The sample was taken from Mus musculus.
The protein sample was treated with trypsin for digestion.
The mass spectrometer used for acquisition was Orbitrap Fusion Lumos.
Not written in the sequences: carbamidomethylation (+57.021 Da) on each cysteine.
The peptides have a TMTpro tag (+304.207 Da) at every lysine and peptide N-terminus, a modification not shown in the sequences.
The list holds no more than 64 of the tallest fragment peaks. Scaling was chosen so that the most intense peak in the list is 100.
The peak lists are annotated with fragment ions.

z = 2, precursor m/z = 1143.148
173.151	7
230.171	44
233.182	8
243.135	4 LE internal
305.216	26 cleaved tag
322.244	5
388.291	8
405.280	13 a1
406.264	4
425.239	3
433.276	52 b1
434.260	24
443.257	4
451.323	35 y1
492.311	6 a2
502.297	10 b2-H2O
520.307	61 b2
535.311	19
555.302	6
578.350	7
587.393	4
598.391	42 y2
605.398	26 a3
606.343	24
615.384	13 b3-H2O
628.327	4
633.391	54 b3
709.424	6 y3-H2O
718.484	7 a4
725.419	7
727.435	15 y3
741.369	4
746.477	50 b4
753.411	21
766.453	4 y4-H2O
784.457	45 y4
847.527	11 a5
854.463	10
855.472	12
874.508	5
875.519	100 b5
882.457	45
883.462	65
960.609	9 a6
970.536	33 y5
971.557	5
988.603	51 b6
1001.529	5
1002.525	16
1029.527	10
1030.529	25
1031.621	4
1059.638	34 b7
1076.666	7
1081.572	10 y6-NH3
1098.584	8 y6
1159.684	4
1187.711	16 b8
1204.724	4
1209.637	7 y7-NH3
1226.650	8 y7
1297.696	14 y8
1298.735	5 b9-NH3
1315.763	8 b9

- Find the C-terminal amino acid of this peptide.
  K, lysine.

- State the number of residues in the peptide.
  The peptide has 14 residues.

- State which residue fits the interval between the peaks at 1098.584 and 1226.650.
  Subtraction gives 128.066, which matches the residue mass of glutamine (Q) (128.059).

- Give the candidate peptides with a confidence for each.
    QSILELAQQWGEFK, confident

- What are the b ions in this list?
  b1, b2, b3, b4, b5, b6, b7, b8 and b9.